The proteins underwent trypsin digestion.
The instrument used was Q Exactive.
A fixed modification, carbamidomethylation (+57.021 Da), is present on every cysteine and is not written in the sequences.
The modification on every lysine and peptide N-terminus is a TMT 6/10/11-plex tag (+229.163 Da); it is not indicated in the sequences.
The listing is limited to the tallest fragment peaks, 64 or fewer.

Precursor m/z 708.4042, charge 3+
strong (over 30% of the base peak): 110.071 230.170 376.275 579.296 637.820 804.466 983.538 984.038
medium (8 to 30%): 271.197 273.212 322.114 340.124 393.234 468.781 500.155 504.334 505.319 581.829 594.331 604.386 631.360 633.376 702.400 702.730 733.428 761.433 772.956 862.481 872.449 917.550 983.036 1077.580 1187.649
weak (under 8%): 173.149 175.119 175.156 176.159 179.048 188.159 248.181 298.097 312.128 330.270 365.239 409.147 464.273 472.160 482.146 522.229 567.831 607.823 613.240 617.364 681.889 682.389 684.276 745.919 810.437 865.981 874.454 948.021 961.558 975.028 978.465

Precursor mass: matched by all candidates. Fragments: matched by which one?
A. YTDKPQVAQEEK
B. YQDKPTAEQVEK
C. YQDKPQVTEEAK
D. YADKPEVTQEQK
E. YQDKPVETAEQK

D. Count of matched b and y ions: 5 for A, 6 for B, 4 for C, 19 for D and 8 for E.

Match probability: 0.99
Peak labels:
tag ion	230.170
a(1)	365.239
y(1)	376.275
b(1)	393.234
b(2)	464.273
b(4)++	468.781
y(2)	504.334
b(3)	579.296
b(6)++	581.829
y(8)++	594.331
b(7)++	631.360
y(3)	633.376
b(8)++	681.889
b(8)++ 13C	682.389
parent-H2O+++	702.400
parent-NH3+++	702.730
b(9)++	745.919
y(4)	761.433
y(9)++	772.956
b(10)++	810.437
y(5)	862.481
y(11)++	865.981
y(6)	961.558
y(8)	1187.649